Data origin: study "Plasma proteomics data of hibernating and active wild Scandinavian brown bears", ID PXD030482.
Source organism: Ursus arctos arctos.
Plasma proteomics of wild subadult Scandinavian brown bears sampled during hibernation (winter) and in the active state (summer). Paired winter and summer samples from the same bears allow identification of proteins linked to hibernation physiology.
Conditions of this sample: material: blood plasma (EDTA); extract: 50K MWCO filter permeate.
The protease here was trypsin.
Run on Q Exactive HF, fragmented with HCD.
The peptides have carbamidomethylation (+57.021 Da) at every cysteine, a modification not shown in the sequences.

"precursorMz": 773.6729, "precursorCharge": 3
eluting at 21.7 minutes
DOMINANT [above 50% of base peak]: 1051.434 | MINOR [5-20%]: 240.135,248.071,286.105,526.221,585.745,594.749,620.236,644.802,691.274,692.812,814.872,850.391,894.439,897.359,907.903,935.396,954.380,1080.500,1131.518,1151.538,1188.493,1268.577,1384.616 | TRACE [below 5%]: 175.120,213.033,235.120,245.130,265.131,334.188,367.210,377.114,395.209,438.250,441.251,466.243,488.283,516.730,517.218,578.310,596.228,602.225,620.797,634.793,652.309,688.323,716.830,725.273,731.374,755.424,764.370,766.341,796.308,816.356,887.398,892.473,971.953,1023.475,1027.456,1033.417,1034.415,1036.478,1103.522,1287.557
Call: SCEKDAPFPVHPGTAECCTR
Reliability: 99%
Competing matches: none in contention
Molecular formula: C95H147N29O33S3; Mass error: +3.9 ppm; Explained intensity: 77%; Measured neutral mass: 2317.997 Da; Stretches of unproven order: S1-C2, C17-T19
What each peak is:
ion	m/z
y(1)	175.120
int. HP	235.120
int. PF	245.130
b(2)	248.071
int. PVH	334.188
b(3)	377.114
int. PFPV	441.251
b(9)^2	516.730
y(9)-H2O^2	517.218
y(9)^2	526.221
int. PFPVH	578.310
y(10)-H2O^2	585.745
y(10)^2	594.749
y(4)	596.228
b(5)-H2O	602.225
b(5)	620.236
b(11)^2	634.793
b(6)	691.274
y(12)^2	692.812
y(5)	725.273
y(13)^2	766.341
y(6)	796.308
y(14)^2	814.872
y(15)^2	850.391
y(7)	897.359
y(16)^2	907.903
b(8)	935.396
y(8)	954.380
y(17)^2	971.953
y(9)-H2O	1033.417
y(9)-NH3	1034.415
y(18)^2	1036.478
y(9)	1051.434
a(10)	1103.522
b(10)	1131.518
y(10)	1188.493
b(11)	1268.577
y(11)	1287.557
y(12)	1384.616